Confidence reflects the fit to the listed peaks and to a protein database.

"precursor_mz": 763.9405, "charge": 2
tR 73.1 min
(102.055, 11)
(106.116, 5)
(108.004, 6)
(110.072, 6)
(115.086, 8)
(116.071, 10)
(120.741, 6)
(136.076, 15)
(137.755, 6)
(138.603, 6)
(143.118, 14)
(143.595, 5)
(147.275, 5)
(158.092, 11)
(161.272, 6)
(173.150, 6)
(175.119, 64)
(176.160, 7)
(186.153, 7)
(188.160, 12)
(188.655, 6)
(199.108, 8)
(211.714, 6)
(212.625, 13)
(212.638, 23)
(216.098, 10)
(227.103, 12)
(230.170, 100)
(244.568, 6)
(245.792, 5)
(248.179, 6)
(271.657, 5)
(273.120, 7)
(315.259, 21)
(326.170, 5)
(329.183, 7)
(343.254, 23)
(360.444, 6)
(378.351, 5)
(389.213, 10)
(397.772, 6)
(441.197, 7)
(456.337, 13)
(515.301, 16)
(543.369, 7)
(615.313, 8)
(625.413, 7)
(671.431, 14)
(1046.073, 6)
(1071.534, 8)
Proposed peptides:
* (tmt)-LISQIQPEVDR	very strong, 99%
PTMs: a TMT 6/10/11-plex tag on the N-terminus; Chemical formula: C64[13C]4H116N17[15N]O21; Precursor mass error: -0.2 ppm; Explained intensity: 53%; Bond coverage: 7 of 10; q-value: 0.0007; Taxon: Homo sapiens
Explained peaks:
(102.055, 11) "immonium E"
(106.116, 5) "n/a"
(108.004, 6) "n/a"
(110.072, 6) "n/a"
(115.086, 8) "n/a"
(116.071, 10) "n/a"
(120.741, 6) "n/a"
(136.076, 15) "n/a"
(137.755, 6) "n/a"
(138.603, 6) "n/a"
(143.118, 14) "n/a"
(143.595, 5) "n/a"
(147.275, 5) "n/a"
(158.092, 11) "y1-NH3"
(161.272, 6) "n/a"
(173.150, 6) "n/a"
(175.119, 64) "y1"
(176.160, 7) "n/a"
(186.153, 7) "n/a"
(188.160, 12) "n/a"
(188.655, 6) "n/a"
(199.108, 8) "n/a"
(211.714, 6) "n/a"
(212.625, 13) "n/a"
(212.638, 23) "n/a"
(216.098, 10) "n/a"
(227.103, 12) "n/a"
(230.170, 100) "tag ion"
(244.568, 6) "n/a"
(245.792, 5) "n/a"
(248.179, 6) "n/a"
(271.657, 5) "n/a"
(273.120, 7) "y2-NH3"
(315.259, 21) "a1"
(326.170, 5) "int PEV"
(329.183, 7) "int ISQ"
(343.254, 23) "b1"
(360.444, 6) "n/a"
(378.351, 5) "n/a"
(389.213, 10) "y3"
(397.772, 6) "n/a"
(441.197, 7) "int PEVD"
(456.337, 13) "b2"
(515.301, 16) "n/a"
(543.369, 7) "b3"
(615.313, 8) "y5"
(625.413, 7) "n/a"
(671.431, 14) "b4"
(1046.073, 6) "n/a"
(1071.534, 8) "y9"

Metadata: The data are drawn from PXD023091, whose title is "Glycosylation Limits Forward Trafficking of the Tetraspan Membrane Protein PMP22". The origin of the sample is Homo sapiens. Sample conditions: strain: HEK293; material: cell lysate; treatment: anti-myc co-immunoprecipitation (PMP22 bait); extract: anti-myc immunoprecipitate; method: TMT 6-plex, MudPIT LC-MS/MS. Digestion: trypsin. Fragmentation type: HCD.